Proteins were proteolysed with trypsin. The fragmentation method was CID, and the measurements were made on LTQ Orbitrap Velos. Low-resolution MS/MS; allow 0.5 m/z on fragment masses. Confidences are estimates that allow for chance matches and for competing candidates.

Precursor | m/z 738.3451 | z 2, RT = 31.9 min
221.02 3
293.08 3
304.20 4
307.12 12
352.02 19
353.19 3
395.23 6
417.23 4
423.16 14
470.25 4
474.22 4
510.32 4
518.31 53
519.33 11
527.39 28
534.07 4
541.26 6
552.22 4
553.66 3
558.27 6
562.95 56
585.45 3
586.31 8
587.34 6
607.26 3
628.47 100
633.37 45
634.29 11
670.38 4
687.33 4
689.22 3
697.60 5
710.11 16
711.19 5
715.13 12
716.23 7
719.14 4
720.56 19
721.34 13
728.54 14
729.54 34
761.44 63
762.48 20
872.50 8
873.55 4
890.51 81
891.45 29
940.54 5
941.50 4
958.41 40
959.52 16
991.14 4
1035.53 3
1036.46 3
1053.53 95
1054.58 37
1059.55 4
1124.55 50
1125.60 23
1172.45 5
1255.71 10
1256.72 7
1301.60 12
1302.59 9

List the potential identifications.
{"GYMAYEKDTLER": 0.99}

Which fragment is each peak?
y(2) +ER 304.20
y(3) +L 417.23
y(4) +T 518.31
y(5) +D 633.37
y(6) +K 761.44
y(7) +E 890.51
y(8) +Y 1053.53
y(8)^2+ 527.39
y(9) +A 1124.55
y(9)^2+ 562.95
y(10) +M 1255.71
y(10)^2+ 628.47
y(11)^2+ +Y 710.11
b(2) +GY 221.02
b(3) +M 352.02
b(4) +A 423.16
b(5) +Y 586.31
b(8) +EKD 958.41
b(9) +T 1059.55
b(10) +L 1172.45
b(11) +E 1301.60
y(7)-H2O 872.50
y(8)-H2O 1035.53
b(8)-H2O 940.54
a(4) 395.23
a(5) 558.27
a(6) 687.33
precursor-H2O^2+ 729.54
b(3) 13C 353.19
y(4) 13C 519.33
y(5) 13C 634.29
y(6) 13C 762.48
y(7)-H2O 13C 873.55
y(7) 13C 891.45
b(8) 13C 959.52
y(8) 13C 1054.58
y(9) 13C 1125.60
y(10) 13C 1256.72
b(11) 13C 1302.59

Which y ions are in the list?
y2, y3, y4, y5, y6, y7, y8, y9, y10 and y11.

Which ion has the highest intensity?
Peak m/z 628.47 -> y(10)^2+: the last 10 residues (MAYEKDTLER), charge 2+.

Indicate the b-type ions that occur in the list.
b2, b3, b4, b5, b8, b9, b10 and b11.

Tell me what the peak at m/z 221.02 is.
m/z 221.02 is due to b(2), that is, the first 2 residues (GY), charge 1+.